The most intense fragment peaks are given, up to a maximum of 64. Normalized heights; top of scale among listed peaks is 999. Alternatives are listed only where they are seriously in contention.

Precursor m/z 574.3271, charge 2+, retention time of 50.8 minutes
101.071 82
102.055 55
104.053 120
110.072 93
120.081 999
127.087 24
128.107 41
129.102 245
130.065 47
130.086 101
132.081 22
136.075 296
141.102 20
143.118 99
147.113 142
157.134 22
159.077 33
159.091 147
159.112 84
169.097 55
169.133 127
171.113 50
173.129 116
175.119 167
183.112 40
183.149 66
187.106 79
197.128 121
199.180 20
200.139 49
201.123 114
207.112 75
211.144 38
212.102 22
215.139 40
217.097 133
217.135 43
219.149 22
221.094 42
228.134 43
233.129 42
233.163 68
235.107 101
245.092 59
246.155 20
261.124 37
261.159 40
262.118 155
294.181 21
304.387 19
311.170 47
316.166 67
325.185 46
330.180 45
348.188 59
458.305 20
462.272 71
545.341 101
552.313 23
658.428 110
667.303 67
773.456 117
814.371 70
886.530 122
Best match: FNLDLSLVAR, firm, 99%
Modifications: none; Precursor mass error: -0.1 ppm; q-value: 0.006; Observed mass: 1146.640 Da; Order not shown by the fragments: F1-N2, L7-V8
Labelled peaks:
mz,ion
175.119,y1
246.155,y2
458.305,y4
545.341,y5
658.428,y6
773.456,y7
886.530,y8
262.118,b2
245.092,b2-NH3
120.081,immonium F

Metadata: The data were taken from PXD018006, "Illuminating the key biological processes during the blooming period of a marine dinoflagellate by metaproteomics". The sample comes from Prorocentrum donghaiense. Sample details: material: cells (field phytoplankton); setting: coastal sea, dinoflagellate bloom area; extract: tryptic peptides, high-pH reversed-phase fraction. Digestion was done with trypsin. Spectra were acquired by HCD fragmentation; the instrument was Q Exactive HF.